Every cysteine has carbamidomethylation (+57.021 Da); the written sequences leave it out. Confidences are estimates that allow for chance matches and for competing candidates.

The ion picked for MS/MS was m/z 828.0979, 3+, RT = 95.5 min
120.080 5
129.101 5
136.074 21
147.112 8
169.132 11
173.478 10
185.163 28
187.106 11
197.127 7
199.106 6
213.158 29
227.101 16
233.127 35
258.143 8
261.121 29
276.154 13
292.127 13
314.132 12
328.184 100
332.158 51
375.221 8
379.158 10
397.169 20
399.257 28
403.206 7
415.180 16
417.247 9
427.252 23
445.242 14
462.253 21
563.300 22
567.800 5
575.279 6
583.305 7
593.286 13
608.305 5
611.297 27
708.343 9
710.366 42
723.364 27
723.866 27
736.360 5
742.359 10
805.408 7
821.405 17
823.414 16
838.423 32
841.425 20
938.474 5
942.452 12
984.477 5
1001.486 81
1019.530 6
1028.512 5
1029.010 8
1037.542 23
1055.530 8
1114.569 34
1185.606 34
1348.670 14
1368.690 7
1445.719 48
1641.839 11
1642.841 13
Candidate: VLDVPESTPVPYAIYQFTSVEK (0.99)
Monoisotopic mass: 2481.2679 Da; Matched intensity: 88%; Cleavages seen: 17 of 21; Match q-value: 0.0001; Source protein: Cadherin-17 (H4Q32_017559, A0ABQ8LZ38); Taxon: Labeo rohita
Fragment assignments:
120.080  F immonium
129.101  y1-H2O+
136.074  Y immonium
147.112  y1+
169.132  int VP-CO
185.163  a2+
187.106  int SV
197.127  int VP
199.106  int TP
213.158  b2+
227.101  int PE
233.127  int PY-CO
258.143  y2-H2O+
261.121  int PY
276.154  y2+
292.127  int YQ
314.132  int PES
328.184  b3+
332.158  int PYA
375.221  y3+
399.257  a4+
415.180  int PEST
427.252  b4+
445.242  int PYAI
462.253  y4+
563.300  y5+
608.305  int PYAIY
611.297  int PESTPV
710.366  y6+
723.364  y12++
723.866  y12++ 13C
736.360  int PYAIYQ
821.405  y7-NH3+
823.414  b8-H2O+
838.423  y7+
841.425  b8+
938.474  b9+
1001.486  y8+
1019.530  b10-H2O+
1028.512  y18++
1029.010  y18++ 13C
1037.542  b10+
1114.569  y9+
1185.606  y10+
1348.670  y11+
1368.690  b13+
1445.719  y12+
1641.839  y14+
1642.841  y14+ 13C

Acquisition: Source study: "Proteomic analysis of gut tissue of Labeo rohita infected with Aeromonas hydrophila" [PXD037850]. Organism of origin: Labeo rohita. Experimental condition: material: intestine tissue; treatment: vehicle (PBS injection); time: 48 hours post infection. Proteins were proteolysed with trypsin. Peptides were fragmented with HCD and the spectra were recorded on Orbitrap Fusion.